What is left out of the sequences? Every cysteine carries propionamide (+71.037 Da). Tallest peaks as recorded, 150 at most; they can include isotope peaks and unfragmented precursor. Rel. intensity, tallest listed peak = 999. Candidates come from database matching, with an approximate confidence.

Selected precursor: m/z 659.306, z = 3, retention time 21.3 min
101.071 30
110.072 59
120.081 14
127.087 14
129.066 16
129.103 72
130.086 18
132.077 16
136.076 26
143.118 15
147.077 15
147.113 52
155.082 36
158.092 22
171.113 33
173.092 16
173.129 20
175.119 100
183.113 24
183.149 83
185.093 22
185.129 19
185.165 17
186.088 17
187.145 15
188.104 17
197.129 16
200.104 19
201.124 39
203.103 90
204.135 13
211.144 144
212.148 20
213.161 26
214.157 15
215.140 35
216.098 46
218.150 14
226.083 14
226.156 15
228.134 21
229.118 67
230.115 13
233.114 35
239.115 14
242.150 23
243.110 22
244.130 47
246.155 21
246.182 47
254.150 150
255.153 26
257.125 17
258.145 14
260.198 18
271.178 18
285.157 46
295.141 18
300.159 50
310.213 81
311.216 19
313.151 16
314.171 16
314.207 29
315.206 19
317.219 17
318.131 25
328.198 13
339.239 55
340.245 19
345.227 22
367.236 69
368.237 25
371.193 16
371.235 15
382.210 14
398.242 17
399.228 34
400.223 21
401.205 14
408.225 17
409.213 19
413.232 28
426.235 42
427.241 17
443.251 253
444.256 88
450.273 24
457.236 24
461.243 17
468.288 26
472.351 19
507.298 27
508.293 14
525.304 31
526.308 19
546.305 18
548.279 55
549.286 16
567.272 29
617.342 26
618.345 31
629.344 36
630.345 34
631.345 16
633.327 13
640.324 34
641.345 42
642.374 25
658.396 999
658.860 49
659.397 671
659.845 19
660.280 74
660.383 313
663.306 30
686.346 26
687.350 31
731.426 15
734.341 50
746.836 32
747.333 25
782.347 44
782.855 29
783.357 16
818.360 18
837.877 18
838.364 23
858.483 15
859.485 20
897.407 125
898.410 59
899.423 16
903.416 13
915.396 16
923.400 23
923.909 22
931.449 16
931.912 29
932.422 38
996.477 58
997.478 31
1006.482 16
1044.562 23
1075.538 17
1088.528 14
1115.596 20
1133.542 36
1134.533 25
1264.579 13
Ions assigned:
- y8, 897.41
- y1, 175.12
- immonium H, 110.07
- y8 iso1, 898.41
- y9, 996.48
- y5, 548.28
- y7, 734.34
- b3, 285.16
- y14^2+, 782.35
- y17^2+ iso1, 932.42
- y10, 1133.54
- b2, 171.11
- y13^2+, 746.84
- y9 iso1, 997.48
- y6, 663.31
- immonium Q, 101.07
- y17^2+, 931.91
- y14^2+ iso1, 782.86
- y10^2+, 567.27
- immonium Y, 136.08
- y13^2+ iso1, 747.33
- y17-NH3^2+, 923.40
- y17-NH3^2+ iso1, 923.91
- y1-NH3, 158.09
- y15-NH3^2+, 837.88
- y4, 461.24
- y14^2+ iso2, 783.36
- y5 iso1, 549.29
- a2, 143.12
- y11, 1264.58
- y16^2+, 903.42
Best match: LGNQANNMHVYADSTGQR
Assignment confidence: very high
Mods: none; Matched intensity: 17%; Neutral mass: 1974.896 Da; Residues the ladder does not order: T15-Q17

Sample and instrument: Digestion enzyme: trypsin. The experiment used Q Exactive as its mass spectrometer.